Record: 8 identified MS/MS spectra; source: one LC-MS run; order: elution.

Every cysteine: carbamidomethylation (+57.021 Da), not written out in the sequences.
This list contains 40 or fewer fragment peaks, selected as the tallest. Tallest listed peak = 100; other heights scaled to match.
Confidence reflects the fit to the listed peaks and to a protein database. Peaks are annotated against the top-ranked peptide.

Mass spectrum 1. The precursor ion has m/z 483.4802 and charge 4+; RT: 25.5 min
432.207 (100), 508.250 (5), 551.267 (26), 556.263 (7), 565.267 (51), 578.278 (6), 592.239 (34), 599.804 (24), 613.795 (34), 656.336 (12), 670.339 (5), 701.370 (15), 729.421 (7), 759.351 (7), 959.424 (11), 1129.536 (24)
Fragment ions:
432.207 → y_3
565.267 → b_11(2+)
592.239 → y_4
613.795 → b_12(2+)
1129.536 → b_11
556.263 → b_11-H2O(2+)
508.250 → b_5
670.339 → b_13(2+)
Plausible peptides:
1. GLAEHKDSYGAPLCPCR: 0.90
Modifications: only the fixed ones | Error: +4.7 ppm | Order taken from the database: G1-H5, K6-A11, P15-R17

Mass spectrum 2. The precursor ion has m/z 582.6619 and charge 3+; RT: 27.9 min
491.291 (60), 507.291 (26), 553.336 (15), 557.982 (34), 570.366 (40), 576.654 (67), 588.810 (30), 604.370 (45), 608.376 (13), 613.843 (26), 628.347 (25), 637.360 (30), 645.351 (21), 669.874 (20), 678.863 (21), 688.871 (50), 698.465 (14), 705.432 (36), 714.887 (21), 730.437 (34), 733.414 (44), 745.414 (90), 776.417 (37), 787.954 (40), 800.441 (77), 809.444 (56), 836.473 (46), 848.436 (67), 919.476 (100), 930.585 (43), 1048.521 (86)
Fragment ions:
919.476 → y_9
745.414 → y_14(2+)
1048.521 → y_10
800.441 → b_15(2+)
848.436 → y_8
576.654 → parent-H2O(3+)
491.291 → y_5
809.444 → y_15(2+)
688.871 → y_13(2+)
604.370 → y_6
733.414 → y_7
570.366 → b_5
588.810 → y_11(2+)
507.291 → b_9(2+)
628.347 → b_11(2+)
645.351 → y_12(2+)
678.863 → b_12(2+)
669.874 → b_12-H2O(2+)
553.336 → b_5-NH3
698.465 → b_6
Plausible peptides:
1. KQLSLKEADEITAATK: 0.99
Modifications: none | Error: +3.9 ppm | Order taken from the database: A13-T15

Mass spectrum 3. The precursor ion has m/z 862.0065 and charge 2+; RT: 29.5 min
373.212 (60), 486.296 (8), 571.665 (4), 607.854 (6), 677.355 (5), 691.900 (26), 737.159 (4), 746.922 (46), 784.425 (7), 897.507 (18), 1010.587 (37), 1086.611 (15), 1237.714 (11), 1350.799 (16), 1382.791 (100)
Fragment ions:
1382.791 → y_13
373.212 → y_3
746.922 → y_14-H2O(2+)
691.900 → y_13(2+)
1350.799 → b_13
1086.611 → y_10
1237.714 → b_12
486.296 → y_4
607.854 → y_11(2+)
Plausible peptides:
1. VIQPAKTESGILLPEK: 0.90
Modifications: none | Error: +3.3 ppm | Order taken from the database: V1-Q3, P4-A5, T7-L12, P14-K16

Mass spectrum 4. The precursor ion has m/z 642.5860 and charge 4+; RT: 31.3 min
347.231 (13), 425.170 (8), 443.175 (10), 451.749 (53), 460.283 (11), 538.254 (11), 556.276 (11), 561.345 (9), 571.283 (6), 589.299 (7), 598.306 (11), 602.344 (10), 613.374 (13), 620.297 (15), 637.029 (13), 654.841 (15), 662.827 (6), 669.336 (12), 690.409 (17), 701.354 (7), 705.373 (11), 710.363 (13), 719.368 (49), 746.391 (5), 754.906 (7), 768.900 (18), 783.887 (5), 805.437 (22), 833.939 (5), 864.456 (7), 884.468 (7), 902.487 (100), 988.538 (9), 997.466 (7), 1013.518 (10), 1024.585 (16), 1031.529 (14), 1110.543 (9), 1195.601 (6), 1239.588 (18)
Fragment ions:
902.487 → y_8
451.749 → y_8(2+)
719.368 → b_13(2+)
805.437 → y_7
768.900 → b_14(2+)
690.409 → y_6
654.841 → b_12(2+)
1031.529 → y_9
710.363 → b_13-H2O(2+)
347.231 → y_3
598.306 → b_11(2+)
1013.518 → y_9-H2O
884.468 → y_8-H2O
589.299 → b_11-H2O(2+)
864.456 → b_8
1195.601 → b_11
Plausible peptides:
1. VVVEHDGKTTELEVEPDETILSK: 0.90
Modifications: none | Error: +5.3 ppm | Order taken from the database: V1-K8, T9-E11, E18-I20, L21-K23

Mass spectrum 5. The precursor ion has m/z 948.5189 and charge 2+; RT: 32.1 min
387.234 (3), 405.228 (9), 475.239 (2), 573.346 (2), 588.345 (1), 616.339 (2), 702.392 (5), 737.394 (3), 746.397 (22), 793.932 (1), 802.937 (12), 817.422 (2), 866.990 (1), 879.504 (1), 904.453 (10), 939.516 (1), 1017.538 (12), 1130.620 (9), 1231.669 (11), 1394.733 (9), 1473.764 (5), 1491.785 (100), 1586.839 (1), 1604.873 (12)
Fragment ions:
1491.785 → y_13
746.397 → y_13(2+)
802.937 → y_14(2+)
1604.873 → y_14
1017.538 → y_9
1231.669 → y_11
904.453 → y_8
1130.620 → y_10
1394.733 → y_12
702.392 → y_6
1473.764 → y_13-H2O
737.394 → y_13-H2O(2+)
817.422 → y_7
573.346 → y_5
616.339 → y_11(2+)
939.516 → parent-H2O(2+)
793.932 → y_14-H2O(2+)
588.345 → internal-PYTLL
879.504 → b_7
866.990 → y_15(2+)
Plausible peptides:
1. YKLPYTLLSDEGNKVR: 0.99
Modifications: none | Error: +4.2 ppm | Order taken from the database: G12-R16

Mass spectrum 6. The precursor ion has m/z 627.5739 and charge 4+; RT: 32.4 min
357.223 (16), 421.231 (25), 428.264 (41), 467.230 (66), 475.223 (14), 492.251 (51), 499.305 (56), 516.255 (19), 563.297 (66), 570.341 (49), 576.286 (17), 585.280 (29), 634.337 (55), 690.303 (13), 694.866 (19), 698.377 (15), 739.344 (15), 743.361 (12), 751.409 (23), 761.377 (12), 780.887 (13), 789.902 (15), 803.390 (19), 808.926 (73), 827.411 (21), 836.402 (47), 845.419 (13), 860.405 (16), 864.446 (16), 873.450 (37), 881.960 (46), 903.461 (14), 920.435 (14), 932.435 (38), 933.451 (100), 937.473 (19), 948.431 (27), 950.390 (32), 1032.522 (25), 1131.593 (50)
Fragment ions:
808.926 → b_15(2+)
563.297 → y_5
634.337 → y_6
492.251 → y_4
1131.593 → b_11
428.264 → y_4-CH4SO
873.450 → b_16(2+)
421.231 → y_3
1032.522 → b_10
751.409 → b_14(2+)
694.866 → b_13(2+)
937.473 → b_17(2+)
357.223 → y_3-CH4SO
864.446 → b_16-H2O(2+)
698.377 → b_7-NH3
Plausible peptides:
1. LASVKDTSTEVKELDEQAAAVM[Oxidation]R: 0.99
Modifications: oxidation on M22 | Error: +3.2 ppm | Order taken from the database: L1-E10, K12-E13, V21-R23

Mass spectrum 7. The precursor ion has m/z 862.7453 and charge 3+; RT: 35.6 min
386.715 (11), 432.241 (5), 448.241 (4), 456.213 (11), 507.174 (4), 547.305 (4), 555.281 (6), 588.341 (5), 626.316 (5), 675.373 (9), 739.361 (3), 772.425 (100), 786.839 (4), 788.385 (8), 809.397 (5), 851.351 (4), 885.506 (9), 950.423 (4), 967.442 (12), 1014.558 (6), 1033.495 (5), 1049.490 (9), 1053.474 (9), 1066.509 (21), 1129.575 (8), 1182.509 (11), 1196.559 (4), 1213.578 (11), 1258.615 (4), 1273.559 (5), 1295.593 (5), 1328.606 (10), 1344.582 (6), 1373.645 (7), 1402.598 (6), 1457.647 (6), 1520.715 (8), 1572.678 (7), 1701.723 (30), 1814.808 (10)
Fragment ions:
772.425 → y_8
1701.723 → b_15
1066.509 → b_10
967.442 → b_9
1213.578 → b_11
456.213 → internal-PSGVD
386.715 → y_8(2+)
1814.808 → b_16
1328.606 → b_12
885.506 → y_9
1049.490 → b_10-NH3
675.373 → y_7
1520.715 → y_14
1129.575 → y_11
1572.678 → b_14
1373.645 → y_13
1457.647 → b_13
1014.558 → y_10
555.281 → internal-PSGVDV
432.241 → y_4
588.341 → y_6
786.839 → b_14(2+)
507.174 → internal-FDED
1258.615 → y_12
1196.559 → b_11-NH3
950.423 → b_9-NH3
Plausible peptides:
1. NNAGYPHNVVFDEDEIPSGVDVAK: 0.90
Modifications: none | Error: +4.1 ppm | Species: Arabidopsis thaliana | Order taken from the database: N1-V9, G19-V20, D21-K24

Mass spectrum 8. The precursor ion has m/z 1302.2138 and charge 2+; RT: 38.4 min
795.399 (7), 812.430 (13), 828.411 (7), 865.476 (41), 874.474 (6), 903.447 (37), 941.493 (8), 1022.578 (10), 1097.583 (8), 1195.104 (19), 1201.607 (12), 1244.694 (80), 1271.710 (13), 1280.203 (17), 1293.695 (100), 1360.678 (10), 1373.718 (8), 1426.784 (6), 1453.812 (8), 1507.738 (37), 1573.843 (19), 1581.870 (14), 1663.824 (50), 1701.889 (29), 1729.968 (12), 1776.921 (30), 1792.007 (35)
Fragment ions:
1293.695 → parent-NH3(2+)
1244.694 → y_22(2+)
865.476 → y_15(2+)
1792.007 → b_15
1573.843 → y_14
1581.870 → b_13
812.430 → y_8
1729.968 → y_15
1022.578 → y_10
1453.812 → b_12
795.399 → y_8-NH3
1426.784 → y_13
874.474 → b_8
Plausible peptides:
1. DFALALKDRFYLQPLPPTEAAAR: 0.90
Modifications: none | Error: +8.6 ppm | Order taken from the database: F2-D8, Y11-L12, P14-L15, P16-R23
Looks chimeric with: SKPETGEVIGVFESLQPSDTDLGAK [z=2] - y_9 903.447, y_13 1360.678, b_13 1373.718, y_14 1507.738, y_16 1663.824, b_16 1701.889, y_17 1776.921

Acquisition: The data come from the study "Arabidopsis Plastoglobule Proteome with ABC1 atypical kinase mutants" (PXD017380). The sample is from Arabidopsis thaliana. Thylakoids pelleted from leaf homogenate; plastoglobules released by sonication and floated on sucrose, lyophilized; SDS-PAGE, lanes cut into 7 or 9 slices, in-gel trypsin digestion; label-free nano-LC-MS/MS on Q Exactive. Sample details: strain: Col-0; time: 2.5 weeks growth; medium: soil, 16 hour photoperiod. The digesting enzyme was trypsin. Source instrument: Q Exactive.